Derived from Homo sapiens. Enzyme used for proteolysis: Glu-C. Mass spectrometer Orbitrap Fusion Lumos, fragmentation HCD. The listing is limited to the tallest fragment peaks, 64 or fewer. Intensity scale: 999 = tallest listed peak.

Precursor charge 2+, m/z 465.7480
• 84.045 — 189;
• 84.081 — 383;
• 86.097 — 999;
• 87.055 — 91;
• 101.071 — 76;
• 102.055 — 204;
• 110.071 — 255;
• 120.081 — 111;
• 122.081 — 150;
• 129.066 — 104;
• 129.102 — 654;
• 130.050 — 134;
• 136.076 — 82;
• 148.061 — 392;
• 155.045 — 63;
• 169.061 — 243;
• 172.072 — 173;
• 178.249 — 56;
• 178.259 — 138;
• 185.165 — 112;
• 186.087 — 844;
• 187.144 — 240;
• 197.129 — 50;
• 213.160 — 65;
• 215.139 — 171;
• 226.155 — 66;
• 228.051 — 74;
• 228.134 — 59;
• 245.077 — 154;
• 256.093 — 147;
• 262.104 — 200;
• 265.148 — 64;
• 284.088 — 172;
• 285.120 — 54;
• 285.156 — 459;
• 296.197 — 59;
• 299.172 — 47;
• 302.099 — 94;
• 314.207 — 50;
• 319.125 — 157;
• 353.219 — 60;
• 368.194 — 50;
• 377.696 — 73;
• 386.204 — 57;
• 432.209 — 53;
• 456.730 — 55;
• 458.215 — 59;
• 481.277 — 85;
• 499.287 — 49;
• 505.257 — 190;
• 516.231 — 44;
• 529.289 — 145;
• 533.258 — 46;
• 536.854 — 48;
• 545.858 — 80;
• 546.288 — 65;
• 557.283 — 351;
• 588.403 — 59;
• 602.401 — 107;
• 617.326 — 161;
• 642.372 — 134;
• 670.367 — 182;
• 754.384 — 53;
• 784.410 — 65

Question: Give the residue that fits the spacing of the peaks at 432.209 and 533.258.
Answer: The separation is 101.049, consistent with threonine (T) at residue mass 101.048.

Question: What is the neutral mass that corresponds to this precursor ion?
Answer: Neutral mass = 2 × (m/z − 1.00728) = 929.481 Da.

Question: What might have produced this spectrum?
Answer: GQVITIGNE
Assignment confidence: firm, 99%

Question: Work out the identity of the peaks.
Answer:
84.045	imm E-H2O
86.097	imm L/I
87.055	imm N
101.071	imm Q
102.055	imm E
130.050	y1-H2O
148.061	y1
169.061	b2-NH3
186.087	b2
245.077	y2-NH3
262.104	y2
285.156	b3
296.197	int VIT-H2O
302.099	y3-NH3
314.207	int VIT
319.125	y3
386.204	int TIGN
432.209	y4
481.277	b5-H2O
499.287	b5
516.231	y5-NH3
533.258	y5

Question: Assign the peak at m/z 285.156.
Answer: That peak, m/z 285.156, is b3: the first 3 residues (GQV), charge 1+.

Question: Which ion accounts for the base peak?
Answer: What appears at m/z 86.097 is imm L/I, namely the immonium ion of leucine or isoleucine.

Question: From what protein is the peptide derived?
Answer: Actin, cytoplasmic 2 (ACTG1, P63261), residues 245 to 253; the same sequence is also encoded elsewhere (other genes: 10).